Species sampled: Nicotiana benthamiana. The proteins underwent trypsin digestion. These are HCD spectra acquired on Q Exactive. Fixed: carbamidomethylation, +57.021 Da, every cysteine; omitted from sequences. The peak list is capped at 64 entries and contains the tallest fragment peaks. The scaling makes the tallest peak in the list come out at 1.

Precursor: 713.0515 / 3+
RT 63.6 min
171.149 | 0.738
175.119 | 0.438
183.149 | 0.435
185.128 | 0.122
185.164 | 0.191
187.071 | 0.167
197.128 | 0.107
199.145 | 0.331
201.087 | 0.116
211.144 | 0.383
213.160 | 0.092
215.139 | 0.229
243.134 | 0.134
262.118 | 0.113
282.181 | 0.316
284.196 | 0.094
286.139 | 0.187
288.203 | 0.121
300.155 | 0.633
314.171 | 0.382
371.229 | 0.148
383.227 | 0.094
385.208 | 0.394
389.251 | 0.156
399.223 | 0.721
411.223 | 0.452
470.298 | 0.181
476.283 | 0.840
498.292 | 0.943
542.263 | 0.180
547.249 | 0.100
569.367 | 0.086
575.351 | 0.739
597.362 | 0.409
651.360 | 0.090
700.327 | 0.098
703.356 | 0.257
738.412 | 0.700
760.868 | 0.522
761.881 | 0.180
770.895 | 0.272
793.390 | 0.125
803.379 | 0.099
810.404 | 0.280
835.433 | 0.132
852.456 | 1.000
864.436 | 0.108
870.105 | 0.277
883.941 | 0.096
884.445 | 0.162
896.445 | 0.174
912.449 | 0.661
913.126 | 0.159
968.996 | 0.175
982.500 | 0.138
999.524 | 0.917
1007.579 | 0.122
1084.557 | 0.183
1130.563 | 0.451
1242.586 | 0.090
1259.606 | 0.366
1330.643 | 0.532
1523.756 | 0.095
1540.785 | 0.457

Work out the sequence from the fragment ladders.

At charge 3+, a precursor m/z of 713.0515 gives a neutral mass of 2136.133 Da.

y ladder from the C-terminus, baseline water + proton = 19.018:
y1 175.119: +156.101 = R
y2 288.203: +113.084 = L/I
y3 389.251: +101.048 = T
y4 476.283: +87.032 = S
y5 575.351: +99.068 = V
y6 738.412: +163.061 = Y
y7 852.456: +114.044 = N
y8 999.524: +147.068 = F
y9 1130.563: +131.039 = M
y10 1259.606: +129.043 = E
y11 1330.643: +71.037 = A
y13 1540.785: +210.142 = a mass that would fit L/I + P
The whole peptide (MH+) lies 596.35 above the last y ion, matching an unread stretch

b series (read from the N-terminus; start 1.007, a proton):
b2 199.145: +198.138 = a mass that would fit V + V
b3 314.171: +115.026 = D
b4 385.208: +71.037 = A
b5 498.292: +113.084 = L/I
b6 597.362: +99.070 = V
b(n) 1007.579: +410.217 = an unread stretch

Putting the steps together: <gap 198.138>DALV<gap 210.142>AEMFNYVSTLR. This is not a full sequence. Any L could be I.

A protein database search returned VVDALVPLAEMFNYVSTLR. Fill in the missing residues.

Gap 198.138 -> VV (198.137)
Gap 210.142 -> PL (210.137)
The whole peptide comes to 2136.129 Da, against 2136.133 measured.

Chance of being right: 0.99
Annotated peaks:
a_2+	171.149
y_1+	175.119
int(PL-CO)	183.149
int(AL)	185.128
int(LV-CO)	185.164
int(DA)	187.071
int(VP)	197.128
b_2+	199.145
int(AE)	201.087
int(PL)	211.144
int(LV)	213.160
int(TL)	215.139
int(FN)	262.118
int(PLA)	282.181
int(ALV)	284.196
int(VDA)	286.139
y_2+	288.203
b_3+	314.171
b_4+	385.208
y_3+	389.251
int(VDAL)	399.223
int(PLAE)	411.223
a_5+	470.298
y_4+	476.283
b_5+	498.292
int(PLAEM)	542.263
a_6+	569.367
y_5+	575.351
b_6+	597.362
y_6+	738.412
y_13++	770.895
y_7-NH3+	835.433
y_7+	852.456
y_8-NH3+	982.500
y_8+	999.524
b_10+	1007.579
y_9+	1130.563
y_10-NH3+	1242.586
y_10+	1259.606
y_11+	1330.643
y_13-NH3+	1523.756
y_13+	1540.785
Another precursor seems to contribute: LEGERDITLGFVDLLRDDFVEQDR (4+), giving b_2+ 243.134, b_3+ 300.155, y_4+ 547.249, b_6+ 700.327, b_10+ 1084.557